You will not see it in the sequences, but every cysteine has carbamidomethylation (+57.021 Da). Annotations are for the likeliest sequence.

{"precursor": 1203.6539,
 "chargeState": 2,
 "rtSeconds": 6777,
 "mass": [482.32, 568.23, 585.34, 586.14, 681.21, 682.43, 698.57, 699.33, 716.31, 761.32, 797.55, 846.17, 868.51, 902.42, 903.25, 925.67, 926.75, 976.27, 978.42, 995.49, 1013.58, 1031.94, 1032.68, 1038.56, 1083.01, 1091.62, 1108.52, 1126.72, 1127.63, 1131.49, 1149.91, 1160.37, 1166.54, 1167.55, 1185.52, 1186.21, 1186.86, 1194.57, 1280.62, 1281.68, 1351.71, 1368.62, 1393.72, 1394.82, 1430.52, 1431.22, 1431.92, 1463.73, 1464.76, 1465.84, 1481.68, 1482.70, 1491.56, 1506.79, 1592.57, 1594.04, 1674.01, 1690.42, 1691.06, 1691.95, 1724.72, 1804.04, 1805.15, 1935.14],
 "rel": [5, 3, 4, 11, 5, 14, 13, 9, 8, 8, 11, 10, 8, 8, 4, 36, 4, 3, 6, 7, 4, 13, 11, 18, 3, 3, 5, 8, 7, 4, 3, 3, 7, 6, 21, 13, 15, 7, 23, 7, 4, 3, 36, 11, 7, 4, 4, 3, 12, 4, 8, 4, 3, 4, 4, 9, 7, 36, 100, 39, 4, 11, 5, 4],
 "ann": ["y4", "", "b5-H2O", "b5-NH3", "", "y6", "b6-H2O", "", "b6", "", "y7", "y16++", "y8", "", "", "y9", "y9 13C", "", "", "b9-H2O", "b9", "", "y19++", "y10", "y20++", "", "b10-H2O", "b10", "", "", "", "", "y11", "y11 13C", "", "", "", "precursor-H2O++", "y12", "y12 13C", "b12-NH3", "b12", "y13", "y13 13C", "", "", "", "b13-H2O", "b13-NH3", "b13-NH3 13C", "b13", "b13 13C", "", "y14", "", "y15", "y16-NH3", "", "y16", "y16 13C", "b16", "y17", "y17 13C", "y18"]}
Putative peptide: QLTEMLPSILNQLGADSLTSLR[Label:13C(6)]
Confidence: 0.99
Lower-ranked matches: none
Modified residues: a heavy SILAC label on R22
Molecular formula: C97[13C]6H178N28O35S
Calculated mass: 2405.2931 Da
Mass error: +0.0 ppm
Intensity explained: 73%
Bond coverage: 16 of 21
Precursor neutral mass: 2405.293 Da

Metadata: The sample comes from Mus musculus. Sample conditions: strain: TtT/GF; material: cultured cells; silac mix: vehicle (light) and SB431542 TGFβ receptor I inhibitor (heavy); fraction: fraction 3. The protease used was trypsin. The measurements were made on LTQ Orbitrap. Low-resolution MS/MS; allow 0.5 m/z on fragment masses.